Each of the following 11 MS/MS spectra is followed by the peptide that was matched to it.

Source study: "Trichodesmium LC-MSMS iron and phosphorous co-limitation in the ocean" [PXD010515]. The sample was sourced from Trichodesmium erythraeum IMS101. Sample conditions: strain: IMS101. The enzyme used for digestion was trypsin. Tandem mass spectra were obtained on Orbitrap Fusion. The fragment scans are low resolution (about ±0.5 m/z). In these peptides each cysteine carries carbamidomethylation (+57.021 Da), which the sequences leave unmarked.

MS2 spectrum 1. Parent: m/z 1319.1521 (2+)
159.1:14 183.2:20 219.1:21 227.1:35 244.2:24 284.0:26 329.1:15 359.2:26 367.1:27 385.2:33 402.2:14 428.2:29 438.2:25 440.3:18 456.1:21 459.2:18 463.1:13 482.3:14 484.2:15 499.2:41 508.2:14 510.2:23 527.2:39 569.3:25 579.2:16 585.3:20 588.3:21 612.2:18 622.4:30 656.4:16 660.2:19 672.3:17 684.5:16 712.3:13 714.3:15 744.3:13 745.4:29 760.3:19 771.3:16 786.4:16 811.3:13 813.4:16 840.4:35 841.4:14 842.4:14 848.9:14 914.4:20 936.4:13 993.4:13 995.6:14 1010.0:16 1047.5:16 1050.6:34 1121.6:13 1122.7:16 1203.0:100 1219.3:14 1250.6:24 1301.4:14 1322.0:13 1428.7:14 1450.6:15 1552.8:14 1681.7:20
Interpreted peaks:
244.2,y2
745.4,y7
993.4,y9
1050.6,y10
1121.6,y11
1250.6,y12
1450.6,y14
227.1,y2-NH3
440.3,y4-H2O
569.3,y5-H2O
219.1,a2
Possible identities:
- FVPEGTAALAETEAEAGTFGTETLPK | 90%
Modifications: none
Theoretical neutral mass: 2636.2857 Da
Intensity explained: 19%
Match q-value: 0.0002
Protein's organism: Trichodesmium erythraeum
Stretches of unproven order: F1-T12, E13-A14, T18-F19, G20-L24, P25-K26

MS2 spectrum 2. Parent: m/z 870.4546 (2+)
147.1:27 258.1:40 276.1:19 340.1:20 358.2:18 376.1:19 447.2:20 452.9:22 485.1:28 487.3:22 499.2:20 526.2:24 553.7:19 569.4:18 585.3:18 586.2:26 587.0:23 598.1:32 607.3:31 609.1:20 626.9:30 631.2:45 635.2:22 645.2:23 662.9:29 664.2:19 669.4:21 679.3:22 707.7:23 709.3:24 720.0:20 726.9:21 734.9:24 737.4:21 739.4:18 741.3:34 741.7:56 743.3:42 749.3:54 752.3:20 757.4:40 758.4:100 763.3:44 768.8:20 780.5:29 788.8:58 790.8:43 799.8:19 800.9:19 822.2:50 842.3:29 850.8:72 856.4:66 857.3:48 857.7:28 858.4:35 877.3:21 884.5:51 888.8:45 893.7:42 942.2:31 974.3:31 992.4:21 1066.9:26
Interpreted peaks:
147.1,y1
276.1,y2
884.5,y8
258.1,b2
741.3,b6
856.4,b7
Possible identities:
- TRLPLCDPPAEITEK | 90%
Modifications: only the fixed ones
Theoretical neutral mass: 1738.8924 Da
Intensity explained: 12%
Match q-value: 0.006
Protein's organism: Trichodesmium erythraeum
Stretches of unproven order: T1-R2, L3-C6, P8-T13

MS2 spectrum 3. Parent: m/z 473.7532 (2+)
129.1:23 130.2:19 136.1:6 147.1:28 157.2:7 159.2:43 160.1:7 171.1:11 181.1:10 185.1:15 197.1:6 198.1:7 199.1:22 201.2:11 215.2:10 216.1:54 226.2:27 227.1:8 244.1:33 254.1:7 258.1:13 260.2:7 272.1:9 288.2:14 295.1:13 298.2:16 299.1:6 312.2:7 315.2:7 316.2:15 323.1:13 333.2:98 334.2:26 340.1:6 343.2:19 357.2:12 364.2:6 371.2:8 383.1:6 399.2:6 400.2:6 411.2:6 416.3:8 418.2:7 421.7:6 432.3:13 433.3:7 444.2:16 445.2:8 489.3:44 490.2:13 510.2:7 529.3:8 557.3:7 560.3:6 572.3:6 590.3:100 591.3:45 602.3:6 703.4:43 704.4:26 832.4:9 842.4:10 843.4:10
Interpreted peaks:
147.1,y1
333.2,y2
432.3,y3
489.3,y4
590.3,y5
703.4,y6
832.4,y7
244.1,b2
357.2,b3
129.1,y1-H2O
315.2,y2-H2O
316.2,y2-NH3
572.3,y5-H2O
340.1,b3-NH3
216.1,a2
159.2,imm. W
490.2,y4 isotope
591.3,y5 isotope
Possible identities:
- NEITGVWK | 99%
Modifications: none
Theoretical neutral mass: 945.4920 Da
Intensity explained: 55%
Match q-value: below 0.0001
Protein's organism: Trichodesmium erythraeum
Stretches of unproven order: none

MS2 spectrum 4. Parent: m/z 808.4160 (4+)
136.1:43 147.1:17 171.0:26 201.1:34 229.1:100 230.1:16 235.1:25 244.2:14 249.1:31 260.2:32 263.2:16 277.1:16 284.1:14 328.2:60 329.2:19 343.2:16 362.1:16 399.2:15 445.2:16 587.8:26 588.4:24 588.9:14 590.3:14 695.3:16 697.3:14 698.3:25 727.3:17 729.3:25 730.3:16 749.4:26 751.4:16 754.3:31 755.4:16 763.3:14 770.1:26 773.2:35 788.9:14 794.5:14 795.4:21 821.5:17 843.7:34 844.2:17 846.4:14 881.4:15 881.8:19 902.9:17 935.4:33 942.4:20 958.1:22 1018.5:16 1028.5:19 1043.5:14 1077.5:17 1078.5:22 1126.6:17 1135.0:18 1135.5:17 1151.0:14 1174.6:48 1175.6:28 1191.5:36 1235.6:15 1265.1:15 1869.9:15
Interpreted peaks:
147.1,y1
260.2,y2
698.3,y6
1174.6,y10
587.8,y10++
1265.1,y24++
843.7,y24+++
881.4,y25+++
229.1,b2
328.2,b3
590.3,b5
201.1,a2
795.4,b16-NH3++ or b16-H2O++
935.4,y16++ or y26+++
1077.5,y9 or b21++
136.1,imm. Y
1175.6,y10 isotope
Possible identities:
- VEVVYLGGDSSAGKPFSSIYPHLEHSVDLK | 90%
Modifications: none
Theoretical neutral mass: 3229.6295 Da
Intensity explained: 39%
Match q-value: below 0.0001
Protein's organism: Trichodesmium erythraeum
Stretches of unproven order: V1-E2, V4-Y5, G7-Y20, P21-E24, H25-D28

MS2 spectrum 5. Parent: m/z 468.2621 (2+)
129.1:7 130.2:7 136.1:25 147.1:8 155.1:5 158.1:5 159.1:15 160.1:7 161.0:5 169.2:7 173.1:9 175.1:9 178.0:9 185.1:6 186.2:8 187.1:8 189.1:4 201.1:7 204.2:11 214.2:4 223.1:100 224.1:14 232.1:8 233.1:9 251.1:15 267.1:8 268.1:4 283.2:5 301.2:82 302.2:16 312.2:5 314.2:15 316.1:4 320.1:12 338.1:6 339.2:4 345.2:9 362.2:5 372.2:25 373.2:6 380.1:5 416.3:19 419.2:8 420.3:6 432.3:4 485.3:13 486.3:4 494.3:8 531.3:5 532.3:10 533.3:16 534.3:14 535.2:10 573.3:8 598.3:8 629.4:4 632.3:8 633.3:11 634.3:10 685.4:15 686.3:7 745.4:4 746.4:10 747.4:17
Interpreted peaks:
147.1,y1
204.2,y2
301.2,y3
372.2,y4
485.3,y5
598.3,y6
685.4,y7
251.1,b2
338.1,b3
129.1,y1-H2O
186.2,y2-H2O
283.2,y3-H2O
233.1,b2-H2O
320.1,b3-H2O
223.1,a2
136.1,imm. Y
373.2,y4 isotope
486.3,y5 isotope
686.3,y7 isotope
Possible identities:
- SYSLIAPGK | 99%
Modifications: none
Theoretical neutral mass: 934.5124 Da
Intensity explained: 49%
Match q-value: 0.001
Protein's organism: Trichodesmium erythraeum
Stretches of unproven order: S1-Y2

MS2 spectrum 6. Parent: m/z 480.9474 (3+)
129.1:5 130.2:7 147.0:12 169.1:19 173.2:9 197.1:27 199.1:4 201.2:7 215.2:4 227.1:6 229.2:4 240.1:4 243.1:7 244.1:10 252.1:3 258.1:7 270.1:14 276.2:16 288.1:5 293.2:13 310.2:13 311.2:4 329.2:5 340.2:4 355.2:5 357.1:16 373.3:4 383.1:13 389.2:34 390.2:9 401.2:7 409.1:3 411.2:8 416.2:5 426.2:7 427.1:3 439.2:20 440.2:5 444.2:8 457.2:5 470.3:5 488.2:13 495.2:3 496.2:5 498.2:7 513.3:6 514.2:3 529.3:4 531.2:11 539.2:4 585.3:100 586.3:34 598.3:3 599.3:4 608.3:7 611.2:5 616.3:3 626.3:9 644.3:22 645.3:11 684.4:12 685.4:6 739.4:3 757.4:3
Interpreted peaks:
147.0,y1
276.2,y2
389.2,y3
488.2,y4
585.3,y5
293.2,y5++
684.4,y6
201.2,b2
288.1,b3
401.2,b4
529.3,b5
644.3,b6
757.4,b7
258.1,y2-H2O
470.3,y4-H2O
270.1,b3-H2O
383.1,b4-H2O
626.3,b6-H2O
739.4,b7-H2O
173.2,a2
390.2,y3 isotope
586.3,y5 isotope
645.3,b6 isotope
685.4,y6 isotope
Possible identities:
- ISSIQDLVPVLEK | 99%
Modifications: none
Theoretical neutral mass: 1439.8235 Da
Intensity explained: 57%
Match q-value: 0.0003
Protein's organism: Trichodesmium erythraeum
Stretches of unproven order: I1-S2

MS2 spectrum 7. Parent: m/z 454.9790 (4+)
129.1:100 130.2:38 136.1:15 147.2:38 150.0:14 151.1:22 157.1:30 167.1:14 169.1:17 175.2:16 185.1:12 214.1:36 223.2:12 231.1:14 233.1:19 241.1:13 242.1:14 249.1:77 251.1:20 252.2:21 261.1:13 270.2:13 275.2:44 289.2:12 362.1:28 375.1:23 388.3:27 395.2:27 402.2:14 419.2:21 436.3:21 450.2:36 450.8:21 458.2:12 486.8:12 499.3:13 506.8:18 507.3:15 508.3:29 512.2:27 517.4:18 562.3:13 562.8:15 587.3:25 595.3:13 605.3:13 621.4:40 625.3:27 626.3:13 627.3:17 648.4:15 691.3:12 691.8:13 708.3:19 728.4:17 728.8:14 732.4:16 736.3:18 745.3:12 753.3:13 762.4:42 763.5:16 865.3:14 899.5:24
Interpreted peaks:
147.2,y1
275.2,y2
388.3,y3
517.4,y4
648.4,y5
762.4,y6
899.5,y7
450.2,y7++
506.8,y8++
728.4,y12++
249.1,b2
362.1,b3
419.2,b4
129.1,y1-H2O
499.3,y4-H2O
231.1,b2-H2O
763.5,y6 isotope
Possible identities:
- TM(+15.99)IGQEELHNMEIKK | 99%
Modifications: oxidation on M2
Theoretical neutral mass: 1815.8859 Da
Intensity explained: 39%
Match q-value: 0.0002
Protein's organism: Trichodesmium erythraeum
Stretches of unproven order: T1-M2, Q5-E7

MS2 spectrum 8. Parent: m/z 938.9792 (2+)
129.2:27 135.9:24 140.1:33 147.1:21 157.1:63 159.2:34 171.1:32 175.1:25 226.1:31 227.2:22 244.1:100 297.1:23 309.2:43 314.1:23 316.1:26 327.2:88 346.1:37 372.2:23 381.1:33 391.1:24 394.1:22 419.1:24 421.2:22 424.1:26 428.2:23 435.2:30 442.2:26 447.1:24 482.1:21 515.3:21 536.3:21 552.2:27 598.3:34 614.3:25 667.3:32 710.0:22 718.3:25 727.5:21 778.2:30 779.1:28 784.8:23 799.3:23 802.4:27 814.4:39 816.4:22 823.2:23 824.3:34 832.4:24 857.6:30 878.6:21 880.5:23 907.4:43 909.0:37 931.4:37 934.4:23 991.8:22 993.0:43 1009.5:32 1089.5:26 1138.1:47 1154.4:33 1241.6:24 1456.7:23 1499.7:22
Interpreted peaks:
147.1,y1
391.1,y3
667.3,y5
814.4,y6
129.2,y1-H2O
159.2,a2
226.1,b3-H2O or y2-H2O
244.1,y2 or b3
135.9,imm. Y
Possible identities:
- SVGITNSYLQFYLM(+15.99)PK | 90%
Modifications: oxidation on M14
Theoretical neutral mass: 1875.9441 Da
Intensity explained: 17%
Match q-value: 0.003
Protein's organism: Trichodesmium erythraeum
Stretches of unproven order: S1-Q10, Y12-L13, M14-P15

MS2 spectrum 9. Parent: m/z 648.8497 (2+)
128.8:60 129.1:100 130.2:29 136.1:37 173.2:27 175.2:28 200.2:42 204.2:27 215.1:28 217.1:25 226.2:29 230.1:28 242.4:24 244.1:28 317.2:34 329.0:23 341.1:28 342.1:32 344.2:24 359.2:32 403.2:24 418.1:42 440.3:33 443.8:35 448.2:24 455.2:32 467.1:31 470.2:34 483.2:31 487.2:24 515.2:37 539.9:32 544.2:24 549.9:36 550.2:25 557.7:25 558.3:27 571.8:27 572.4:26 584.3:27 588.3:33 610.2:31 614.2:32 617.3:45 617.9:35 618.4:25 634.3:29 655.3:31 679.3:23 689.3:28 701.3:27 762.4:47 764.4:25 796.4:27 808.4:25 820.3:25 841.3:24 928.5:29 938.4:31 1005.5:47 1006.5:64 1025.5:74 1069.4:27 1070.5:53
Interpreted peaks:
938.4,y8
1069.4,y9
359.2,b3
129.1,y1-H2O
679.3,y6-NH3
808.4,y7-NH3
341.1,b3-H2O
342.1,b3-NH3
455.2,b4-NH3
584.3,b5-NH3
200.2,a2
Possible identities:
- KVMLETLTSM(+15.99)K | 85%
Modifications: oxidation on M10
Theoretical neutral mass: 1295.6829 Da
Intensity explained: 19%
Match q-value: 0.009
Protein's organism: Trichodesmium erythraeum
Stretches of unproven order: K1-V2, L4-K11

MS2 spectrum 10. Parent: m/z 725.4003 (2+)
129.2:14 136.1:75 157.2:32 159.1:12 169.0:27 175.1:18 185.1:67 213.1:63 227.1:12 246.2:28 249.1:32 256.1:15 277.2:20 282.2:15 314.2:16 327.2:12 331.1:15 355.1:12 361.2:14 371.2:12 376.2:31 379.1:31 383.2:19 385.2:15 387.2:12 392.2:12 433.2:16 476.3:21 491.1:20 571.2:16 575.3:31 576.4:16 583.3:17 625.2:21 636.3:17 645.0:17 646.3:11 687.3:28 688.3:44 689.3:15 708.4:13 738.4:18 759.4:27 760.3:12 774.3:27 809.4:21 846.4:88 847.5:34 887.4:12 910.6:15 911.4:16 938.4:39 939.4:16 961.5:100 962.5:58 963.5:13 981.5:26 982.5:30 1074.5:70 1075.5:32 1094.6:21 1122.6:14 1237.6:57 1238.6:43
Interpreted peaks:
175.1,y1
246.2,y2
476.3,y4
575.3,y5
688.3,y6
759.4,y7
846.4,y8
961.5,y9
1074.5,y10
1237.6,y11
213.1,b2
376.2,b3
157.2,y1-H2O
185.1,a2
136.1,imm. Y
576.4,y5 isotope
689.3,y6 isotope
760.3,y7 isotope
847.5,y8 isotope
962.5,y9 isotope
1238.6,y11 isotope
Possible identities:
- VLYLDSAIVTEAR | 99%
Modifications: none
Theoretical neutral mass: 1448.7875 Da
Intensity explained: 54%
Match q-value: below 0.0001
Protein's organism: Trichodesmium erythraeum
Stretches of unproven order: V1-L2, T10-E11

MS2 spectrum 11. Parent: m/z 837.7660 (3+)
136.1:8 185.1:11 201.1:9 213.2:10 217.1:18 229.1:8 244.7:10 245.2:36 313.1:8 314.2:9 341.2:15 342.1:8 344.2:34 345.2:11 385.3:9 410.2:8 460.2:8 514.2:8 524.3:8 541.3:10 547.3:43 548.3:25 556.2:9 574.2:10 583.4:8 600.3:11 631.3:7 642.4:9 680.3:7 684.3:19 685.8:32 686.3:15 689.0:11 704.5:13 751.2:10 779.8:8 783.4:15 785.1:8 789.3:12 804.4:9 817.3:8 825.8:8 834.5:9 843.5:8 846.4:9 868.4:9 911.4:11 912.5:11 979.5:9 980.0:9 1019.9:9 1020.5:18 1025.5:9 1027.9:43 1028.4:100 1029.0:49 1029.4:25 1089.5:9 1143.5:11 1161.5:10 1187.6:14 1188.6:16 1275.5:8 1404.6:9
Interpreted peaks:
547.3,y4
684.3,y5
783.4,y6
911.4,y7
1187.6,y9
979.5,y16++
1028.4,y17++
685.8,y17+++
245.2,b2
344.2,b3
217.1,a2
136.1,imm. Y
Possible identities:
- MLVLPPSQNQSEYIQVHPQFR | 90%
Modifications: none
Theoretical neutral mass: 2510.2740 Da
Intensity explained: 36%
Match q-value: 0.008
Stretches of unproven order: M1-L2, P6-E12, Y13-I14, P18-R21